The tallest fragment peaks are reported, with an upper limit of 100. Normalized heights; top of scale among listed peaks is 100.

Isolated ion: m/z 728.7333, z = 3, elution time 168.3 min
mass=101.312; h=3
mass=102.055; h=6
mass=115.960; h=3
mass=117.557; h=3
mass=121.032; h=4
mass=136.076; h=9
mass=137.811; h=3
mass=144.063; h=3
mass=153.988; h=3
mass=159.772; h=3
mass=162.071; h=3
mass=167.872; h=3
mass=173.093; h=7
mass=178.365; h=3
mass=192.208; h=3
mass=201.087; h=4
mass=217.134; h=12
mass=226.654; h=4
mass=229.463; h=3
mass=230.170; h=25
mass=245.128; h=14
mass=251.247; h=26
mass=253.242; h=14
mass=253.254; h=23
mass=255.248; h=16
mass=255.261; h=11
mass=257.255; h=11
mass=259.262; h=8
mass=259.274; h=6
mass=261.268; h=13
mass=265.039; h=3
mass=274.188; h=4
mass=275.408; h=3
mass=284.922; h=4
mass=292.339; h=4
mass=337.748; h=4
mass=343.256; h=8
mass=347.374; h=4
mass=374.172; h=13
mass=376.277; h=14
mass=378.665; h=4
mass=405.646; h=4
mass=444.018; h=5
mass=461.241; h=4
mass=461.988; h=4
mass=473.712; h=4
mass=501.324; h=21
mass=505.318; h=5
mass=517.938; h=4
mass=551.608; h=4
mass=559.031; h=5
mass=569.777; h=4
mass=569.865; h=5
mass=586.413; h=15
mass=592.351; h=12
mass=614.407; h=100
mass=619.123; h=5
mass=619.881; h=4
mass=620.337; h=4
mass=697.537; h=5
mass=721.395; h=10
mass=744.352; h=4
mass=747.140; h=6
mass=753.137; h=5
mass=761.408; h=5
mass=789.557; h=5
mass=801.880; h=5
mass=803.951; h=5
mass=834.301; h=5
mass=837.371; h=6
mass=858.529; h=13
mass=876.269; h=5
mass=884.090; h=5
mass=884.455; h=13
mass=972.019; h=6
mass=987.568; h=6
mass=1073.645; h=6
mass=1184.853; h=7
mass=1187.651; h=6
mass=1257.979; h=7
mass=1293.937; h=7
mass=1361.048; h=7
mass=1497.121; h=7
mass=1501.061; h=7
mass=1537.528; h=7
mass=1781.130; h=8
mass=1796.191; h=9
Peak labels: 376.277 = y1 +K[+229.1629]; 505.318 = y2 +E; 592.351 = y3 +S; 721.395 = y4 +E; 884.455 = y5 +Y; 343.256 = b1 +[+229.1629]-I; 501.324 = b3 +TG; 614.407 = b4 +L; 858.529 = b6 +PF; 987.568 = b7 +E; 1187.651 = b9 +AE; 586.413 = a4; 374.172 = int(PFE); 102.055 = immonium E; 136.076 = immonium Y; 230.170 = whole tag
Putative IDs:
1. [+229.1629]-ITGLPFEAELYESEK[+229.1629] (high)
Modifications: a TMT 6/10/11-plex tag on the N-terminus and a TMT 6/10/11-plex tag on K15
Calculated mass: 2183.1767 Da
Error: +0.6 ppm
Bond coverage: 11 of 14
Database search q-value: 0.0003
Species: Mytilus galloprovincialis
Neutral mass: 2183.178 Da
Order not shown by the fragments: T2-G3, P5-F6, A8-E9

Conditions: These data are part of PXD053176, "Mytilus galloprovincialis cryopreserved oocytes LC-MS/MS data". The sample originates from Mytilus galloprovincialis. Sample details: material: oocytes; multiplexed conditions: seawater control, DMSO 1.5 M, ethylene glycol 1.5 M, each cryoprotectant with flash freezing or monitored slow freezing; fraction: 4. The peptides come from proteins digested with trypsin. The mass spectrometer was LTQ Orbitrap Elite.